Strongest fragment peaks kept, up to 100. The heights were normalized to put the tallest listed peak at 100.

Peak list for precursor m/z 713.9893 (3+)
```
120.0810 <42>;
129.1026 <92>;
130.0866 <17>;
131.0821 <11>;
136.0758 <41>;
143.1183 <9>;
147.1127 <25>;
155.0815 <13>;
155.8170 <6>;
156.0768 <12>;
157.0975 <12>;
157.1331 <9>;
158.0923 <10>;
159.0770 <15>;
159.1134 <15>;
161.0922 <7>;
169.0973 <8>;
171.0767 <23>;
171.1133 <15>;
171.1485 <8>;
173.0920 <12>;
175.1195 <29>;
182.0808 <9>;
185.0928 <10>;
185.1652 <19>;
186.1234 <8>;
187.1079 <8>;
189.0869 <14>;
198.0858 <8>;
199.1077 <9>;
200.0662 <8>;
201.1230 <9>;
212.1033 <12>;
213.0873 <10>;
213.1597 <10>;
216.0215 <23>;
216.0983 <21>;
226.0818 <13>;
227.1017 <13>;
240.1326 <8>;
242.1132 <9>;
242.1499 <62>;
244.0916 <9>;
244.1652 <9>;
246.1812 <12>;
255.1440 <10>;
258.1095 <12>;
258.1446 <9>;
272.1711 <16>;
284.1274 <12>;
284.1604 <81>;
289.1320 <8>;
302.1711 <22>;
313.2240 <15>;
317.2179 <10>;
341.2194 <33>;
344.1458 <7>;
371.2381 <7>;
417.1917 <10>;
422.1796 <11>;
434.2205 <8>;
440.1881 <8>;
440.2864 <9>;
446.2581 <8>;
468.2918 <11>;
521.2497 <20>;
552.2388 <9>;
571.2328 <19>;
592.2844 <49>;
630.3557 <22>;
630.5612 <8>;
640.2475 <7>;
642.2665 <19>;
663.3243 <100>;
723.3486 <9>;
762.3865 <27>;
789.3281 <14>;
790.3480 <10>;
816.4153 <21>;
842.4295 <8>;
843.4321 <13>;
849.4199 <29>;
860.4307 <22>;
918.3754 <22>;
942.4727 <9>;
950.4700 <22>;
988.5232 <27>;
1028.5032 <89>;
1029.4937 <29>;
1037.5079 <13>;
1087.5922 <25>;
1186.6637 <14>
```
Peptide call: SQSHMAFENASTSVAASQMR, almost certain, 99%
Modified residues: none | Formula: C86H138N28O32S2 | Mass error: -0.6 ppm | Intensity explained: 34% | Neutral mass: 2138.946 Da | Residues whose order the peaks leave open: S1-Q2, S3-H4, N9-A10, Q18-M19
Fragment assignments:
- 120.0810: immonium F
- 158.0923: y1-NH3
- 175.1195: y1
- 198.0858: b2-H2O
- 216.0983: b2
- 240.1326: int SVA-H2O
- 242.1499: int VAA
- 258.1446: int SVA
- 289.1320: y2-NH3
- 417.1917: y3-NH3
- 422.1796: b4-H2O
- 434.2205: y3
- 440.1881: b4
- 521.2497: y4
- 552.2388: b10++
- 571.2328: b5
- 592.2844: y5
- 642.2665: b6
- 663.3243: y6
- 762.3865: y7
- 789.3281: b7
- 849.4199: y8
- 918.3754: b8
- 950.4700: y9
- 1037.5079: y10

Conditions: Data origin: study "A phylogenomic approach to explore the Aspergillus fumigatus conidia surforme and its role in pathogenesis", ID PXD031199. Sample details: material: conidial surface peptides (trypsin shaving); medium: potato dextrose agar. The proteins were cleaved with trypsin. Acquired on Q Exactive HF.